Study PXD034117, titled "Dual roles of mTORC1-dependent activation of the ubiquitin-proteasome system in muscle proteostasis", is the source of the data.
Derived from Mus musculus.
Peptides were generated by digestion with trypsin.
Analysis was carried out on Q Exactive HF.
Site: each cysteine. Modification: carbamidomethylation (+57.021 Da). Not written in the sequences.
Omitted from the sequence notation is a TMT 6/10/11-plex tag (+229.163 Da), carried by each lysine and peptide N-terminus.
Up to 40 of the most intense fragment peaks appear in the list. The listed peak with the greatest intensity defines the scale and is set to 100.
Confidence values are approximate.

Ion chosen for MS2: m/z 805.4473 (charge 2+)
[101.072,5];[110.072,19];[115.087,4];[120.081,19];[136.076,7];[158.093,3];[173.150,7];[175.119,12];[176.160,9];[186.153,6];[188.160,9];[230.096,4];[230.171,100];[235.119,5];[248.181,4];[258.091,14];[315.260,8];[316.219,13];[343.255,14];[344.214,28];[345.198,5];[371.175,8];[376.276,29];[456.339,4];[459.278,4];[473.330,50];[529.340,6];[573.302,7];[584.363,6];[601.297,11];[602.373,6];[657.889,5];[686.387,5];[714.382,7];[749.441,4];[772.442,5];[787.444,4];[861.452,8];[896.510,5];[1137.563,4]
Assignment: NPCIFFEPK (very strong, 99%)
Modifications: only the fixed ones | Formula: C70[13C]8H118N14[15N]2O18S | Monoisotopic mass: 1608.8740 Da | Bonds covered: 7 of 8 | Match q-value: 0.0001 | Protein match: 2-oxoisovalerate dehydrogenase subunit beta, mitochondrial (Bckdhb, Q6P3A8) | Protein's organism: Mus musculus | Precursor neutral mass: 1608.880 Da | Order not shown by the fragments: P2-C3
Assigned peaks:
* 376.28 = y1+
* 473.33 = y2+
* 602.37 = y3+
* 749.44 = y4+
* 896.51 = y5+
* 344.21 = b1+
* 601.30 = b3+
* 714.38 = b4+
* 861.45 = b5+
* 1137.56 = b7+
* 584.36 = y3-H2O+
* 316.22 = a1+
* 573.30 = a3+
* 686.39 = a4+
* 230.10 = internal PC-CO
* 258.09 = internal PC
* 371.18 = internal PCI
* 120.08 = immonium F
* 230.17 = whole tag